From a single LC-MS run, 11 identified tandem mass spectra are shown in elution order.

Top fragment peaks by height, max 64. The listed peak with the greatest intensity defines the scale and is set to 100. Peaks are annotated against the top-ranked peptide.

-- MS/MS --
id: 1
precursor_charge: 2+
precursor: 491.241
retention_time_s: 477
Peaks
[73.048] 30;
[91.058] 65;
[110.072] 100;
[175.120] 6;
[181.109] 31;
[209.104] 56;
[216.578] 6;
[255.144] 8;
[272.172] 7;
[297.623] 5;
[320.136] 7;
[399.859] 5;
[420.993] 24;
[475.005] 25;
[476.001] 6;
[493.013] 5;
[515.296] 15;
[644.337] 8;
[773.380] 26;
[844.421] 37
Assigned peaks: [(110.072, "Imm-H"), (175.120, "y1"), (181.109, "a2"), (209.104, "b2"), (255.144, "y2-NH3"), (272.172, "y2"), (320.136, "b3-H2O"), (515.296, "y5"), (644.337, "y6"), (773.380, "y7"), (844.421, "y8")]
Suggested sequence: HAEESGVPR (confidence 0.99)
Mods: none
Bond coverage: 6 of 8

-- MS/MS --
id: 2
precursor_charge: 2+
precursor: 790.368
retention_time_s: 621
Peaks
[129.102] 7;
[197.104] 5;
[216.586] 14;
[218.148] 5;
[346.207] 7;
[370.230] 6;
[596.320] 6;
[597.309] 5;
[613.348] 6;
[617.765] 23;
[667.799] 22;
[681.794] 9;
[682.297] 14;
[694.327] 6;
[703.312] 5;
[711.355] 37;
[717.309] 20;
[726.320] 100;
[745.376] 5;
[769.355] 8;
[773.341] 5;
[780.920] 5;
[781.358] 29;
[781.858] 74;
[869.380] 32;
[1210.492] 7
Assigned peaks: [(129.102, "y1-H2O"), (197.104, "b2-NH3"), (218.148, "y2"), (346.207, "y4"), (370.230, "b3"), (596.320, "b5"), (617.765, "b10++"), (681.794, "b12++"), (682.297, "b12++ isotope"), (694.327, "b6-NH3"), (711.355, "b6"), (717.309, "b13++"), (781.358, "prec-H2O++"), (781.858, "prec-NH3++"), (869.380, "y8"), (1210.492, "y11")]
Suggested sequence: GRRPEDAC(cam)YEGAAK (confidence 0.90)
Mods: carbamidomethylation on C8
Bond coverage: 6 of 13

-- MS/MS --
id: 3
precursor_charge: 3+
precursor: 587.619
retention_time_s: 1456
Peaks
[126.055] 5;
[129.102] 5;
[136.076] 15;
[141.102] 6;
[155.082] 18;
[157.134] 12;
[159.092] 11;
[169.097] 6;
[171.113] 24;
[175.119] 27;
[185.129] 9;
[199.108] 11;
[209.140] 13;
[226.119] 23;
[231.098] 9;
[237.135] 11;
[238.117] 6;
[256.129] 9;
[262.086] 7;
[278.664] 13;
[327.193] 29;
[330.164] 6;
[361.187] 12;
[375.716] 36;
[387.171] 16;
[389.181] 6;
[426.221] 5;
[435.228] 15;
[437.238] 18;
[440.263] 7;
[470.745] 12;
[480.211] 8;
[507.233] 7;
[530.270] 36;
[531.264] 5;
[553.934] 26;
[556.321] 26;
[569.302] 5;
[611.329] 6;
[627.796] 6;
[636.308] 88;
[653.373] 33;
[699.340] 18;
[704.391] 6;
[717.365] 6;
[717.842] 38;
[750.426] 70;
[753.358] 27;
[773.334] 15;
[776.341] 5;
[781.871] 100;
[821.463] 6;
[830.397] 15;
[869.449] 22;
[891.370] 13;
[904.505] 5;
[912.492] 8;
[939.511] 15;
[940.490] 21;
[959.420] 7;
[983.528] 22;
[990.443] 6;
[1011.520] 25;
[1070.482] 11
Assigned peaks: [(136.076, "Imm-Y"), (141.102, "internal-PA-CO"), (155.082, "internal-PG"), (169.097, "internal-PA"), (171.113, "a2"), (175.119, "y1"), (199.108, "b2"), (226.119, "internal-PGA"), (238.117, "b3-H2O"), (256.129, "b3"), (389.181, "internal-PGAY"), (437.238, "y8++"), (440.263, "y4"), (530.270, "y10++"), (553.934, "y16+++"), (627.796, "y12-NH3++"), (636.308, "y12++"), (717.365, "y7"), (717.842, "y13++"), (753.358, "y14++"), (781.871, "y15++"), (830.397, "y16++")]
Suggested sequence: TPGAYPDADRGGYPPAR (confidence 0.99)
Mods: none
Bond coverage: 10 of 16
Another precursor seems to contribute: TTRPAGDLGAAPPPAAAAR [z=3] - y6 556.321, y7 653.373, b7 699.340, y8 750.426, y9 821.463, b9 869.449, b10 940.490, b11 1011.520

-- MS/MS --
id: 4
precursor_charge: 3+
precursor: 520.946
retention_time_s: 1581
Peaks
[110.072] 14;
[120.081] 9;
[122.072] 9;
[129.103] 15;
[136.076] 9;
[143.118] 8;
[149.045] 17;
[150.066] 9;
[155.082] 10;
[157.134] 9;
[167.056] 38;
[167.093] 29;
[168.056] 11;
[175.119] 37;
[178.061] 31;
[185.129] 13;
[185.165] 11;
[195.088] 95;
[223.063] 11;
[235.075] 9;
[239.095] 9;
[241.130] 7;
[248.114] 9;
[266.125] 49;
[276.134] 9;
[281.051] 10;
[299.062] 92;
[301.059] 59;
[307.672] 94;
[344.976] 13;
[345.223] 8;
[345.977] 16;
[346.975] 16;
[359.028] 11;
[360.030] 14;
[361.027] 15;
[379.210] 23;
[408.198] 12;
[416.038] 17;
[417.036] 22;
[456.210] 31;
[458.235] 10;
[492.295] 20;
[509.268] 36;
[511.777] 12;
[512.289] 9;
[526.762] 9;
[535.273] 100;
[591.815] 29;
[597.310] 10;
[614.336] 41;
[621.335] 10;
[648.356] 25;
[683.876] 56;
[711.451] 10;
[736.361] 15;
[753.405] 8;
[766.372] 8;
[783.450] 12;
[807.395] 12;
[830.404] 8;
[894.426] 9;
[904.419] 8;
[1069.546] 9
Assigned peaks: [(110.072, "Imm-H"), (155.082, "internal-PG"), (157.134, "internal-AL-CO"), (167.093, "a2"), (175.119, "y1"), (185.129, "internal-AL"), (195.088, "b2"), (248.114, "b3-H2O"), (266.125, "b3"), (307.672, "y5++"), (379.210, "b4"), (456.210, "internal-PGVSD"), (458.235, "y8++"), (492.295, "b5"), (526.762, "y10-NH3++"), (535.273, "y10++"), (591.815, "y11++"), (597.310, "y5-NH3"), (614.336, "y5"), (648.356, "y12++"), (683.876, "y13++"), (1069.546, "y10")]
Suggested sequence: GHALLPGVSDPERGR (confidence 0.99)
Mods: none
Bond coverage: 7 of 14

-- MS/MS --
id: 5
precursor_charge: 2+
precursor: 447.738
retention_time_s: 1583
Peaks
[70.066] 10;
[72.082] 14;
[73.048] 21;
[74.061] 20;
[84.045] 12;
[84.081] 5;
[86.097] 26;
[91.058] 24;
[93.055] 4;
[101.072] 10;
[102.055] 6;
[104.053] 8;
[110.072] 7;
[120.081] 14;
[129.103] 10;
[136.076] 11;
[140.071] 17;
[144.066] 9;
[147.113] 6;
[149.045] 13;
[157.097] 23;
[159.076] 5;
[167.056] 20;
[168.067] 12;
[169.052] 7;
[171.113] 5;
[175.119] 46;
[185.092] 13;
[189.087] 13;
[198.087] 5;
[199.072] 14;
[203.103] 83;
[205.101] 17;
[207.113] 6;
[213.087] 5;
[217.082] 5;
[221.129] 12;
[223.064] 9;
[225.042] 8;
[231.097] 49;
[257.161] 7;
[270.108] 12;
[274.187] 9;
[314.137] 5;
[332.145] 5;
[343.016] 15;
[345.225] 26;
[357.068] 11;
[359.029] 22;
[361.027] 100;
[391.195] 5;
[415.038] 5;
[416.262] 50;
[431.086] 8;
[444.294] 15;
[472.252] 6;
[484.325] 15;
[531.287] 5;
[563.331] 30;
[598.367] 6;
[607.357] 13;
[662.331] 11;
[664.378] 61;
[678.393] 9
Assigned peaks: [(72.082, "Imm-V"), (74.061, "a1"), (84.045, "Imm-E-H2O"), (102.055, "Imm-E"), (120.081, "Imm-F"), (171.113, "internal-AV"), (175.119, "y1"), (203.103, "a2"), (213.087, "b2-H2O"), (231.097, "b2"), (257.161, "y2-NH3"), (274.187, "y2"), (314.137, "b3-H2O"), (332.145, "b3"), (345.225, "y3"), (391.195, "internal-TFAA"), (416.262, "y4"), (563.331, "y5"), (664.378, "y6")]
Suggested sequence: TETFAAVR (confidence 0.99)
Mods: none
Bond coverage: 6 of 7

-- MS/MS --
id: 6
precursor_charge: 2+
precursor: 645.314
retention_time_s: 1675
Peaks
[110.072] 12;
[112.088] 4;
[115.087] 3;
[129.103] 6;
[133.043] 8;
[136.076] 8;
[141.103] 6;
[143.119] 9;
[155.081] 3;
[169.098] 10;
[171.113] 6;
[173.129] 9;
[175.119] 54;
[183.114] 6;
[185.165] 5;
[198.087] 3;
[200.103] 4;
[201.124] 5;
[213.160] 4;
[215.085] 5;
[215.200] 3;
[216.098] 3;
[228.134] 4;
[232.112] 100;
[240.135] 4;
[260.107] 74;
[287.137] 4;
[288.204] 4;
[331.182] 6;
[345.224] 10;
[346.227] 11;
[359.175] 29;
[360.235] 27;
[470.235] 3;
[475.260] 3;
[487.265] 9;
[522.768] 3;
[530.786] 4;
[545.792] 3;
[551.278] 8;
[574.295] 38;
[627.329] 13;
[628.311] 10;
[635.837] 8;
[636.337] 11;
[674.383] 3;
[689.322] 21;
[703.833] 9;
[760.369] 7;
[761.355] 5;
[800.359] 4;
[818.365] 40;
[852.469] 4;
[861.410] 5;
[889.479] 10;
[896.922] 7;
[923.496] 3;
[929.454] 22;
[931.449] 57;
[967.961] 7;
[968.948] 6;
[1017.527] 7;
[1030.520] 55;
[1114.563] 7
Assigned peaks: [(112.088, "Imm-R-NH3"), (133.043, "a1"), (175.119, "y1"), (185.165, "internal-VL-CO"), (198.087, "internal-SGA-H2O"), (213.160, "internal-VL"), (216.098, "internal-SGA"), (232.112, "a2"), (260.107, "b2"), (331.182, "a3"), (359.175, "b3"), (470.235, "y5-NH3"), (487.265, "y5"), (574.295, "y6"), (689.322, "y7"), (800.359, "y8-H2O"), (818.365, "y8"), (931.449, "y9"), (1030.520, "y10")]
Suggested sequence: C(cam)VVLEDSPSGAR (confidence 0.99)
Mods: carbamidomethylation on C1
Bond coverage: 7 of 11

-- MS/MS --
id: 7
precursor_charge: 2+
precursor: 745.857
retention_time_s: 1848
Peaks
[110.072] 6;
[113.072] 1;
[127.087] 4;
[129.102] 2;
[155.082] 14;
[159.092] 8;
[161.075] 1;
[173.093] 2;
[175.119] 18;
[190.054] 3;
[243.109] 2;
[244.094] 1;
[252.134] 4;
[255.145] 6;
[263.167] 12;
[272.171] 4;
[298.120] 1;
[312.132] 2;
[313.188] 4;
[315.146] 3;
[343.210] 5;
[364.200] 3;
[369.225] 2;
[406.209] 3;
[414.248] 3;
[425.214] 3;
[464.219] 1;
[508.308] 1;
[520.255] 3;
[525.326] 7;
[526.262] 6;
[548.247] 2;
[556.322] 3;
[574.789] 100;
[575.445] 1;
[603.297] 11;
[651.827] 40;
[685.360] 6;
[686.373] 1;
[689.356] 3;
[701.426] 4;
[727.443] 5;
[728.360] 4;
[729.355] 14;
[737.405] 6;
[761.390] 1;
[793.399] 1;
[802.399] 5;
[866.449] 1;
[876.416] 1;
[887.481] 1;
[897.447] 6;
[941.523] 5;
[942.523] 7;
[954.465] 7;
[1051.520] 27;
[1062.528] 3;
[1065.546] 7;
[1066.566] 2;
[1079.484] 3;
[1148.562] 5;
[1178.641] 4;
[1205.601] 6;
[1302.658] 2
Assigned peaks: [(127.087, "internal-PG-CO"), (155.082, "internal-PG"), (161.075, "a2"), (175.119, "y1"), (252.134, "internal-PGP"), (343.210, "y3"), (406.209, "internal-PGPPG"), (414.248, "y4"), (526.262, "y11++"), (556.322, "y6"), (574.789, "y12++"), (603.297, "y13++"), (651.827, "y14++"), (685.360, "y7"), (897.447, "y9"), (954.465, "y10"), (1051.520, "y11"), (1148.562, "y12"), (1205.601, "y13"), (1302.658, "y14")]
Suggested sequence: GMPGPPGPDEAAAPAR (confidence 0.98)
Mods: none
Bond coverage: 11 of 15

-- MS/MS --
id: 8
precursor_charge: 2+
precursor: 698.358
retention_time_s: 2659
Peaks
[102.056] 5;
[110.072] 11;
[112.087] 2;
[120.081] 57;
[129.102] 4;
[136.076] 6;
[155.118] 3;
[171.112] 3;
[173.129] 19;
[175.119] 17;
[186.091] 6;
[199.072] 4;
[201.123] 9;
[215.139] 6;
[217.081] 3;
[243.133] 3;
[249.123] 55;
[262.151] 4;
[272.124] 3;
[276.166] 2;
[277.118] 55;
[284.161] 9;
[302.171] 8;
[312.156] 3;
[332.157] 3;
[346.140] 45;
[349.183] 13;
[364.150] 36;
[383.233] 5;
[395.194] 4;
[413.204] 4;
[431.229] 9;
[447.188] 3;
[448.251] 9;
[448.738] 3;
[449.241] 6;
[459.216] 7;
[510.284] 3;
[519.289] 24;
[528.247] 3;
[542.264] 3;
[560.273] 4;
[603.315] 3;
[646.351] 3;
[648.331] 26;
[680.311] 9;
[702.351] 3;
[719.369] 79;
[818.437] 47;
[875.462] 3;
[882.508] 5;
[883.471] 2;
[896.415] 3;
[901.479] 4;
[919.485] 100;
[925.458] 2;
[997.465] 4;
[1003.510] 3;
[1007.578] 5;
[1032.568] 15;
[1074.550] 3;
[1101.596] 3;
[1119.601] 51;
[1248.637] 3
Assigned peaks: [(102.056, "Imm-E"), (112.087, "Imm-R-NH3"), (120.081, "Imm-F"), (171.112, "internal-VA"), (173.129, "internal-SI-CO"), (175.119, "y1"), (199.072, "internal-ES-H2O"), (201.123, "internal-SI"), (215.139, "internal-IT"), (217.081, "internal-ES"), (249.123, "a2"), (262.151, "y2"), (272.124, "internal-AEA"), (277.118, "b2"), (284.161, "internal-SIT-H2O"), (302.171, "internal-SIT"), (332.157, "y3-NH3"), (346.140, "b3-H2O"), (349.183, "y3"), (364.150, "b3"), (431.229, "y4-NH3"), (448.251, "y4"), (519.289, "y5"), (560.273, "b5-H2O"), (648.331, "y6"), (719.369, "y7"), (818.437, "y8"), (901.479, "y9-H2O"), (919.485, "y9"), (1032.568, "y10"), (1101.596, "y11-H2O"), (1119.601, "y11"), (1248.637, "y12")]
Suggested sequence: FESITVAEAVSSR (confidence 0.99)
Mods: none
Bond coverage: 12 of 12

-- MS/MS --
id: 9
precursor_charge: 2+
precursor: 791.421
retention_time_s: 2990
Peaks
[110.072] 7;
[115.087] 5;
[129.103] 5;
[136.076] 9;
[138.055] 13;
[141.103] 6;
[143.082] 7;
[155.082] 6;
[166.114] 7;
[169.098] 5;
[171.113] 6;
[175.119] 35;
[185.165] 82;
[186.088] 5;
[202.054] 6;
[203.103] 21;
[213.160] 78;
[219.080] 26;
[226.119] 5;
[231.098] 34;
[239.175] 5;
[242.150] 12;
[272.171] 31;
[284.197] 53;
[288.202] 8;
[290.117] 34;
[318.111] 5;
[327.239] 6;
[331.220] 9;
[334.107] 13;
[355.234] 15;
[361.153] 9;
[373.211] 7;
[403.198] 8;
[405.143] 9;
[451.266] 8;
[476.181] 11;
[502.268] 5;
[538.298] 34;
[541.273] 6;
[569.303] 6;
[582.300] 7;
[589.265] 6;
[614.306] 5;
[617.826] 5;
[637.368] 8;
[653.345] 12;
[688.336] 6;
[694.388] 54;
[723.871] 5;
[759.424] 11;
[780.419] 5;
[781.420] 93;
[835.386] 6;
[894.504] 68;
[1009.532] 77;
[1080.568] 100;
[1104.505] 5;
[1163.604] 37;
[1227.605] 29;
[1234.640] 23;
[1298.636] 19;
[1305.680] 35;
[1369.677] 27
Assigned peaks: [(115.087, "internal-AA-CO"), (136.076, "Imm-Y"), (143.082, "internal-AA"), (171.113, "internal-VA"), (175.119, "y1"), (185.165, "a2"), (213.160, "b2"), (219.080, "internal-AM(ox)"), (242.150, "internal-VAA"), (284.197, "b3"), (288.202, "y2"), (290.117, "internal-AAM(ox)"), (327.239, "a4"), (334.107, "internal-M(ox)AD"), (355.234, "b4"), (361.153, "internal-AAM(ox)A"), (405.143, "internal-AM(ox)AD"), (451.266, "y3"), (502.268, "b5"), (538.298, "y4"), (614.306, "y11++"), (637.368, "y5"), (688.336, "b7"), (694.388, "y6"), (759.424, "prec-CH4SO++"), (781.420, "y7"), (894.504, "y8"), (1009.532, "y9"), (1080.568, "y10"), (1163.604, "y11-CH4SO"), (1227.605, "y11"), (1234.640, "y12-CH4SO"), (1298.636, "y12"), (1305.680, "y13-CH4SO"), (1369.677, "y13")]
Suggested sequence: LVAAM(ox)ADLSGVSYLR (confidence 0.99)
Mods: oxidation on M5
Bond coverage: 13 of 14

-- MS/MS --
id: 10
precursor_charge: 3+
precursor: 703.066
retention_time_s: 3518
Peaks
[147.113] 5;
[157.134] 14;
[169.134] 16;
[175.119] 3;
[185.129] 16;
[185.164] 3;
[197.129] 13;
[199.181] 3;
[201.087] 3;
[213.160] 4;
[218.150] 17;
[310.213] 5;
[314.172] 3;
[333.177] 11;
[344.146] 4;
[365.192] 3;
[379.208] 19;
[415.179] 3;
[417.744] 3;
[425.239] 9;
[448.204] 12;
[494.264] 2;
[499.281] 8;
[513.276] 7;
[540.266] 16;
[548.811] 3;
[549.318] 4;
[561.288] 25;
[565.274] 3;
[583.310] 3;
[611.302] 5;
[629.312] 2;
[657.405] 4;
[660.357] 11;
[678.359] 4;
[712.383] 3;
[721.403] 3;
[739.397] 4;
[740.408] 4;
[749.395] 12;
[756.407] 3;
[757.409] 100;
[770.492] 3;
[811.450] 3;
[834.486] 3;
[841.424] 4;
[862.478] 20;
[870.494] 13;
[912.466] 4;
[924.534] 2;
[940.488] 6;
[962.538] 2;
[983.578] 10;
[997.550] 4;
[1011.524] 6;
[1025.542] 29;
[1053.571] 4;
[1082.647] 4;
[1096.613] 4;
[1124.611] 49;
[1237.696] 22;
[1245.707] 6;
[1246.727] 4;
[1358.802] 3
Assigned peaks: [(147.113, "y1"), (157.134, "a2"), (169.134, "internal-PV-CO"), (185.129, "b2"), (185.164, "internal-VL-CO"), (197.129, "internal-PV"), (201.087, "internal-AE"), (213.160, "internal-VL"), (218.150, "y2"), (310.213, "internal-LPV"), (314.172, "b3"), (333.177, "y3"), (344.146, "internal-LDD"), (365.192, "internal-LNH"), (379.208, "y7++"), (415.179, "internal-LDDA"), (425.239, "internal-PVLD"), (448.204, "y4"), (513.276, "b9++"), (540.266, "internal-PVLDD"), (561.288, "y5"), (611.302, "internal-PVLDDA"), (660.357, "y6"), (721.403, "a7"), (739.397, "y7-H2O"), (749.395, "b7"), (757.409, "y7"), (834.486, "a8"), (862.478, "b8"), (870.494, "y8"), (983.578, "y9"), (997.550, "y18++"), (1025.542, "b9"), (1082.647, "y10"), (1096.613, "a10"), (1124.611, "b10"), (1237.696, "b11"), (1245.707, "y11"), (1358.802, "y12")]
Suggested sequence: LAEALNHLYVLLPVLDDAK (confidence 0.99)
Mods: none
Bond coverage: 15 of 18

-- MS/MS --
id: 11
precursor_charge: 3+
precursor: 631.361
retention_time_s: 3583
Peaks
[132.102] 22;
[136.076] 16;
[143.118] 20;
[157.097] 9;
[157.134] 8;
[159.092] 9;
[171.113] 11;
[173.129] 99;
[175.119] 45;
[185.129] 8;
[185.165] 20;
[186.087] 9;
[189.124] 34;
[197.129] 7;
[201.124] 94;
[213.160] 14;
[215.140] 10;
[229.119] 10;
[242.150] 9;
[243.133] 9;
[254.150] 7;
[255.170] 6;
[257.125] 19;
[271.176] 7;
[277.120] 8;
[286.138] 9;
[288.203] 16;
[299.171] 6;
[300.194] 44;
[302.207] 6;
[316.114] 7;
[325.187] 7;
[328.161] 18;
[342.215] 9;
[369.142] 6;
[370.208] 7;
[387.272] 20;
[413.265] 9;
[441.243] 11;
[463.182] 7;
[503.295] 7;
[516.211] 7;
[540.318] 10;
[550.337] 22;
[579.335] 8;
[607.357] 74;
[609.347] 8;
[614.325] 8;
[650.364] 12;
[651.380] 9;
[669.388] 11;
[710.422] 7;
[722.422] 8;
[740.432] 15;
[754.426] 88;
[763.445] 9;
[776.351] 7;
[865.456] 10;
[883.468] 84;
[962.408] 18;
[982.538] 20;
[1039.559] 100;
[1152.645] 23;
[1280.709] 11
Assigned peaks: [(136.076, "Imm-Y"), (143.118, "internal-IG-CO"), (157.097, "internal-GV"), (157.134, "internal-IA-CO"), (171.113, "internal-IG"), (173.129, "a2"), (175.119, "y1"), (185.129, "internal-IA"), (185.165, "internal-IV-CO"), (186.087, "internal-GAG"), (201.124, "b2"), (213.160, "internal-IV"), (229.119, "internal-VE"), (242.150, "internal-IAG"), (257.125, "internal-AGAG"), (271.176, "y2-NH3"), (277.120, "internal-EF"), (286.138, "internal-GVE"), (288.203, "y2"), (299.171, "internal-GAIG"), (300.194, "b3"), (387.272, "y3"), (550.337, "y4"), (607.357, "y5"), (651.380, "b8-H2O"), (669.388, "b8"), (722.422, "b9-H2O"), (740.432, "b9"), (754.426, "y6"), (865.456, "y7-H2O"), (883.468, "y7"), (982.538, "y8"), (1039.559, "y9"), (1152.645, "y10"), (1280.709, "y12")]
Suggested sequence: SIVIAGAGAIGVEFGYVLR (confidence 0.99)
Mods: none
Bond coverage: 14 of 18

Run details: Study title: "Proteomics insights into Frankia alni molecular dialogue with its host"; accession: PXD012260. Organism of origin: Frankia alni ACN14a. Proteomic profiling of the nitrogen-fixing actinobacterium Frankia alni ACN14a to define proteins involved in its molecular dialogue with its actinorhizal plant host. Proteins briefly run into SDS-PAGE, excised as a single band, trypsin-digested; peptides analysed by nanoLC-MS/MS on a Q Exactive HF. Conditions of this sample: strain: ACN14a. The enzyme used for digestion was trypsin.